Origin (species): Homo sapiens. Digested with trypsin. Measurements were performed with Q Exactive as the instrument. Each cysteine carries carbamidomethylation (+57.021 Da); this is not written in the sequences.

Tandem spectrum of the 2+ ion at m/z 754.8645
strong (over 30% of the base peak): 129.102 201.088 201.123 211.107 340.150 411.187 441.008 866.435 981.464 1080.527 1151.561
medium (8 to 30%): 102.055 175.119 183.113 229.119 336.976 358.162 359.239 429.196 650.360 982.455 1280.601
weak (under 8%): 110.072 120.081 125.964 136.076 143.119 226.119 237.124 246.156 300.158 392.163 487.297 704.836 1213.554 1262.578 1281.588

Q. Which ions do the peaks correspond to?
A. 175.119 is y1, 246.156 is y2, 359.239 is y3, 487.297 is y4, 650.360 is y5, 866.435 is y7, 981.464 is y8, 1080.527 is y9, 1151.561 is y10, 1280.601 is y11, 229.119 is b2, 358.162 is b3, 429.196 is b4, 211.107 is b2-H2O, 340.150 is b3-H2O, 411.187 is b4-H2O, 102.055 is a1, 201.123 is a2, 201.088 is internal-EA, 300.158 is internal-VEA, 136.076 is imm. Y

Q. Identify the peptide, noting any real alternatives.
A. EVEAVDSEYQLAR - almost certain, 99%

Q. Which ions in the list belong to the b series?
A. b2, b3 and b4.

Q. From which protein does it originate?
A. Nardilysin (NRDC, O43847), residues 307 to 319.